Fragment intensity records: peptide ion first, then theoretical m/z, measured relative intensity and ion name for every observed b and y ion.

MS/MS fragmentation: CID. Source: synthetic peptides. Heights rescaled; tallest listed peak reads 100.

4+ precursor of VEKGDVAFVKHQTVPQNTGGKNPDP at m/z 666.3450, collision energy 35
1635.885;1 = b15 / 1538.833;1 = b14 / 1282.149;1 = y24 2+ / 1217.627;1 = y23 2+ / 1216.638;1 = b23 2+ / 1153.580;1 = y22 2+ / 1124.533;1 = y11 / 1111.090;1 = b21 2+
1073.599;6 = b10 / 1027.480;1 = y10 / 1018.532;1 = b19 2+ / 945.504;2 = b9 / 939.497;8 = b17 2+ / 908.969;1 = y17 2+ / 899.422;5 = y9 / 882.476;19 = b16 2+
859.434;1 = y16 2+ / 849.770;94 = b24 3+ / 846.436;2 = b8 / 818.446;2 = b15 2+ / 812.087;10 = y23 3+ / 785.379;8 = y8 / 779.077;6 = b22 3+ / 769.920;100 = b14 2+
750.382;1 = y21 3+ / 726.857;1 = y14 2+ / 720.386;3 = b13 2+ / 712.039;4 = y20 3+ / 699.367;1 = b7 / 698.364;2 = b20 3+ / 684.331;30 = y7 / 679.357;1 = b19 3+
679.017;1 = y19 3+ / 660.350;2 = b18 3+ / 655.338;19 = y18 3+ / 628.330;10 = b6 / 627.310;25 = y6 / 612.304;3 = y12 2+ / 605.833;5 = b11 2+ / 588.653;15 = b16 3+
573.292;1 = y16 3+ / 570.288;3 = y5 / 562.770;30 = y11 2+ / 545.967;4 = b15 3+ / 537.303;1 = b10 2+ / 529.262;2 = b5 / 514.244;4 = y10 2+ / 513.616;3 = b14 3+
473.256;1 = b9 2+ / 450.215;2 = y9 2+ / 446.910;1 = b12 3+ / 442.193;2 = y4 / 414.235;1 = b4 / 404.224;1 = b11 3+ / 393.193;2 = y8 2+ / 358.538;1 = b10 3+
357.213;2 = b3 / 350.187;1 = b7 2+ / 328.150;1 = y3 / 314.158;1 = y6 2+ / 231.098;1 = y2 / 229.118;1 = b2

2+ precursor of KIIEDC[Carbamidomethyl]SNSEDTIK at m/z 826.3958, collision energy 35
1523.689;25 = y13 / 1505.679;30 = b13 / 1410.605;93 = y12 / 1392.595;22 = b12 / 1297.521;79 = y11 / 1291.547;44 = b11 / 1176.520;24 = b10 / 1168.479;90 = y10
1053.452;100 = y9 / 1047.478;6 = b9 / 960.445;11 = b8 / 893.421;32 = y8 / 846.403;6 = b7 / 806.389;16 = y7 / 762.348;19 = y13 2+ / 759.371;12 = b6
753.343;3 = b13 2+ / 705.806;8 = y12 2+ / 696.801;23 = b12 2+ / 692.346;19 = y6 / 649.264;2 = y11 2+ / 646.277;2 = b11 2+ / 605.314;9 = y5 / 599.340;46 = b5
584.743;2 = y10 2+ / 527.229;1 = y9 2+ / 524.242;1 = b9 2+ / 484.313;12 = b4 / 476.271;18 = y4 / 447.214;1 = y8 2+ / 361.245;26 = y3 / 355.270;14 = b3
260.197;3 = y2 / 242.186;4 = b2

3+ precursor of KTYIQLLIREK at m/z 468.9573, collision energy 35
1175.715;1 = y9 / 1129.709;1 = b9 / 1012.651;1 = y8 / 973.608;1 = b8 / 899.567;4 = y7 / 860.524;2 = b7 / 771.509;18 = y6 / 747.440;15 = b6
658.425;36 = y5 / 638.885;100 = y10 2+ / 634.356;14 = b5 / 629.880;27 = b10 2+ / 588.361;47 = y9 2+ / 565.358;3 = b9 2+ / 545.341;66 = y4 / 506.297;10 = b4
487.308;1 = b8 2+ / 450.287;7 = y7 2+ / 432.257;13 = y3 / 430.766;1 = b7 2+ / 393.213;3 = b3 / 386.258;8 = y6 2+ / 329.716;15 = y5 2+ / 317.682;5 = b5 2+
276.155;1 = y2 / 273.174;4 = y4 2+ / 253.652;1 = b4 2+ / 230.150;1 = b2 / 216.632;1 = y3 2+ / 197.110;1 = b3 2+ / 147.113;2 = y1 / 138.581;1 = y2 2+

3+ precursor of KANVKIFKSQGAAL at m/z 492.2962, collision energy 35
1144.684;1 = b10 / 1016.625;1 = b9 / 934.536;2 = y9 / 929.593;1 = b8 / 821.452;7 = y8 / 801.498;2 = b7 / 674.383;18 = y7 / 673.893;30 = y13 2+
672.393;100 = b13 2+ / 654.430;3 = b6 / 638.375;10 = y12 2+ / 636.875;55 = b12 2+ / 601.356;3 = b11 2+ / 581.353;1 = y11 2+ / 572.846;5 = b10 2+ / 546.288;1 = y6
541.346;9 = b5 / 531.819;1 = y10 2+ / 508.816;2 = b9 2+ / 467.771;6 = y9 2+ / 465.300;4 = b8 2+ / 459.256;1 = y5 / 413.251;5 = b4 / 411.229;1 = y8 2+
401.253;4 = b7 2+ / 331.198;1 = y4 / 327.719;3 = b6 2+ / 314.182;1 = b3 / 274.176;1 = y3 / 271.176;1 = b5 2+ / 207.129;1 = b4 2+ / 203.139;8 = y2
200.139;1 = b2

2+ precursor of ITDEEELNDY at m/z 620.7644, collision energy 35
1127.438;2 = y9 / 1059.448;64 = b9 / 1026.390;3 = y8 / 944.421;34 = b8 / 911.363;6 = y7 / 830.378;47 = b7 / 782.320;12 = y6 / 717.294;55 = b6
653.278;22 = y5 / 588.251;59 = b5 / 524.235;44 = y4 / 459.209;16 = b4 / 411.151;100 = y3 / 330.166;4 = b3 / 297.108;20 = y2 / 215.139;2 = b2
182.081;21 = y1

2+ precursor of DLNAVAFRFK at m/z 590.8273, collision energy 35
1065.620;1 = y9 / 1034.542;8 = b9 / 952.536;13 = y8 / 887.473;12 = b8 / 838.493;26 = y7 / 767.456;64 = y6 / 731.372;1 = b7 / 668.388;100 = y5
597.351;25 = y4 / 584.304;3 = b6 / 533.314;55 = y9 2+ / 513.267;11 = b5 / 476.772;46 = y8 2+ / 450.282;13 = y3 / 444.240;1 = b8 2+ / 419.750;3 = y7 2+
414.198;42 = b4 / 384.232;2 = y6 2+ / 343.161;20 = b3 / 334.698;1 = y5 2+ / 294.181;6 = y2 / 229.118;6 = b2

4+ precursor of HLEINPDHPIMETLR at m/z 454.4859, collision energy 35
1166.595;1 = b10 / 996.530;1 = y8 / 859.471;1 = y7 / 819.400;1 = b7 / 762.418;1 = y6 / 718.372;1 = y12 2+ / 713.843;1 = b12 2+ / 704.373;1 = b6
661.830;4 = y11 2+ / 649.334;5 = y5 / 649.322;5 = b11 2+ / 607.320;8 = b5 / 604.808;100 = y10 2+ / 583.801;9 = b10 2+ / 556.282;1 = y9 2+ / 547.608;1 = b14 3+
527.259;1 = b9 2+ / 518.293;6 = y4 / 509.914;1 = b13 3+ / 498.768;1 = y8 2+ / 493.277;16 = b4 / 479.250;3 = y12 3+ / 478.733;1 = b8 2+ / 476.231;2 = b12 3+
441.556;10 = y11 3+ / 433.217;1 = b11 3+ / 430.239;3 = y7 2+ / 410.203;1 = b7 2+ / 403.541;28 = y10 3+ / 389.537;6 = b10 3+ / 389.251;6 = y3 / 380.193;14 = b3
351.842;1 = b9 3+ / 332.848;1 = y8 3+ / 325.171;1 = y5 2+ / 304.164;14 = b5 2+ / 288.203;2 = y2 / 259.650;1 = y4 2+ / 251.150;3 = b2 / 247.142;2 = b4 2+
195.129;1 = y3 2+ / 175.119;1 = y1

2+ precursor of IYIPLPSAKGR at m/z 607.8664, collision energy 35
1101.641;1 = y10 / 1040.614;1 = b10 / 983.592;1 = b9 / 938.578;5 = y9 / 855.497;1 = b8 / 825.494;100 = y8 / 784.460;1 = b7 / 728.441;2 = y7
697.428;1 = b6 / 615.357;20 = y6 / 600.376;3 = b5 / 551.324;3 = y10 2+ / 518.305;3 = y5 / 487.292;3 = b4 / 469.793;35 = y9 2+ / 431.272;1 = y4
413.251;48 = y8 2+ / 390.239;10 = b3 / 364.724;1 = y7 2+ / 360.235;1 = y3 / 308.182;10 = y6 2+ / 277.155;39 = b2 / 232.140;1 = y2 / 175.119;1 = y1

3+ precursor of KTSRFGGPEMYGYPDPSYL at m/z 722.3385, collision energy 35
1545.657;1 = y14 / 1311.615;1 = b12 / 1205.518;1 = y10 / 1074.478;2 = y9 / 1017.457;100 = b18 2+ / 968.433;2 = y17 2+ / 960.490;3 = b9 / 935.925;77 = b17 2+
911.415;2 = y8 / 892.409;6 = b16 2+ / 854.393;5 = y7 / 843.883;57 = b15 2+ / 831.447;3 = b8 / 786.369;5 = b14 2+ / 737.843;55 = b13 2+ / 691.330;37 = y6
677.373;2 = b6 / 656.311;25 = b12 2+ / 627.800;6 = b11 2+ / 594.277;7 = y5 / 546.269;5 = b10 2+ / 479.250;16 = y4 / 473.283;18 = b4 / 416.227;1 = b8 2+
382.197;1 = y3 / 339.190;1 = b6 2+ / 317.182;1 = b3 / 310.679;1 = b5 2+ / 295.165;6 = y2 / 237.145;1 = b4 2+ / 230.150;1 = b2

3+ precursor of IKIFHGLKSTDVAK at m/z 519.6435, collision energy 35
1202.653;1 = y11 / 1125.678;1 = b10 / 1055.584;1 = y10 / 1024.630;1 = b9 / 937.598;1 = b8 / 918.525;2 = y9 / 861.504;1 = y8 / 809.503;2 = b7
748.420;3 = y7 / 722.420;23 = y13 2+ / 705.909;11 = b13 2+ / 696.419;5 = b6 / 670.390;4 = b12 2+ / 658.372;100 = y12 2+ / 639.398;3 = b5 / 620.856;17 = b11 2+
620.325;17 = y6 / 601.830;14 = y11 2+ / 563.343;1 = b10 2+ / 533.293;2 = y5 / 528.296;7 = y10 2+ / 502.339;8 = b4 / 469.303;5 = b8 2+ / 459.766;5 = y9 2+
432.245;2 = y4 / 431.256;1 = y8 2+ / 405.255;1 = b7 2+ / 374.714;1 = y7 2+ / 355.270;3 = b3 / 348.713;1 = b6 2+ / 320.202;1 = b5 2+ / 317.218;7 = y3
267.150;1 = y5 2+ / 242.186;6 = b2 / 218.150;1 = y2 / 178.139;1 = b3 2+ / 159.113;1 = y3 2+ / 147.113;1 = y1

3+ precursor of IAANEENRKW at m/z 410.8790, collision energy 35
898.438;1 = b8 / 861.421;1 = y6 / 732.379;1 = y5 / 628.294;1 = b6 / 603.336;1 = y4 / 559.273;78 = y9 2+ / 523.754;100 = y8 2+ / 513.770;1 = b9 2+
499.251;1 = b5 / 489.293;1 = y3 / 488.236;5 = y7 2+ / 449.723;1 = b8 2+ / 431.214;1 = y6 2+ / 370.208;1 = b4 / 366.693;2 = y5 2+ / 333.192;1 = y2
302.172;3 = y4 2+ / 256.166;1 = b3 / 245.150;1 = y3 2+ / 205.097;1 = y1 / 185.128;12 = b2 / 167.100;1 = y2 2+

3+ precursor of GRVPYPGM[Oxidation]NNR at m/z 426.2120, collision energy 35
1063.499;1 = y9 / 964.431;1 = y8 / 874.424;1 = b8 / 867.378;1 = y7 / 727.389;1 = b7 / 704.314;13 = y6 / 670.367;1 = b6 / 610.304;1 = y10 2+
607.262;11 = y5 / 573.314;46 = b5 / 551.759;6 = b10 2+ / 550.240;9 = y4 / 532.253;3 = y9 2+ / 494.737;2 = b9 2+ / 482.719;2 = y8 2+ / 437.716;4 = b8 2+
410.251;7 = b4 / 403.205;7 = y3 / 364.198;12 = b7 2+ / 352.661;100 = y6 2+ / 335.687;17 = b6 2+ / 313.198;5 = b3 / 304.134;1 = y5 2+ / 289.162;2 = y2
287.161;5 = b5 2+ / 275.624;2 = y4 2+ / 214.130;1 = b2 / 205.629;1 = b4 2+ / 202.106;1 = y3 2+ / 175.119;3 = y1 / 157.103;3 = b3 2+ / 145.085;1 = y2 2+

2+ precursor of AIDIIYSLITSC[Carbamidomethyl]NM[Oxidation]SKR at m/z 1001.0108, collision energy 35
1929.977;1 = y16 / 1826.903;12 = b16 / 1698.808;4 = b15 / 1611.776;3 = b14 / 1588.782;19 = y13 / 1475.698;66 = y12 / 1464.740;3 = b13 / 1350.697;12 = b12
1312.635;75 = y11 / 1225.603;59 = y10 / 1190.667;6 = b11 / 1112.519;100 = y9 / 1103.635;15 = b10 / 1002.587;4 = b9 / 965.492;86 = y16 2+ / 913.955;20 = b16 2+
908.950;42 = y15 2+ / 898.387;79 = y7 / 889.503;33 = b8 / 851.437;49 = y14 2+ / 811.355;40 = y6 / 794.895;20 = y13 2+ / 776.419;29 = b7 / 738.353;48 = y12 2+
689.387;16 = b6 / 651.324;16 = y5 / 613.305;9 = y10 2+ / 537.281;6 = y4 / 526.324;19 = b5 / 500.221;1 = y8 2+ / 413.239;32 = b4 / 390.246;6 = y3
303.214;2 = y2 / 300.155;12 = b3

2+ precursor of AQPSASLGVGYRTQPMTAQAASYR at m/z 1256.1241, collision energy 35
1969.991;1 = y18 / 1944.960;8 = b19 / 1856.907;1 = y17 / 1816.901;10 = b18 / 1799.886;4 = y16 / 1745.864;10 = b17 / 1700.817;4 = y15 / 1644.816;10 = b16
1643.796;2 = y14 / 1513.776;2 = b15 / 1480.733;2 = y13 / 1416.723;31 = b14 / 1324.631;53 = y12 / 1288.664;10 = b13 / 1223.584;29 = y11 / 1220.605;2 = y23 2+
1187.617;24 = b12 / 1169.068;1 = b23 2+ / 1156.576;77 = y22 2+ / 1108.050;4 = y21 2+ / 1095.525;100 = y10 / 1087.537;1 = b22 2+ / 1064.534;20 = y20 2+ / 1044.021;2 = b21 2+
1031.516;2 = b11 / 1029.015;16 = y19 2+ / 1008.502;4 = b20 2+ / 998.472;7 = y9 / 985.499;18 = y18 2+ / 972.983;4 = b19 2+ / 900.446;12 = y16 2+ / 873.436;3 = b17 2+
868.452;10 = b10 / 867.432;16 = y8 / 850.912;13 = y15 2+ / 822.912;6 = b16 2+ / 822.402;6 = y14 2+ / 811.431;5 = b9 / 766.384;17 = y7 / 757.392;1 = b15 2+
740.870;4 = y13 2+ / 712.362;3 = b8 / 708.865;1 = b14 2+ / 695.347;8 = y6 / 662.819;1 = y12 2+ / 655.341;3 = b7 / 594.312;3 = b12 2+ / 567.289;10 = y5
542.257;2 = b6 / 496.251;6 = y4 / 455.225;2 = b5 / 425.214;4 = y3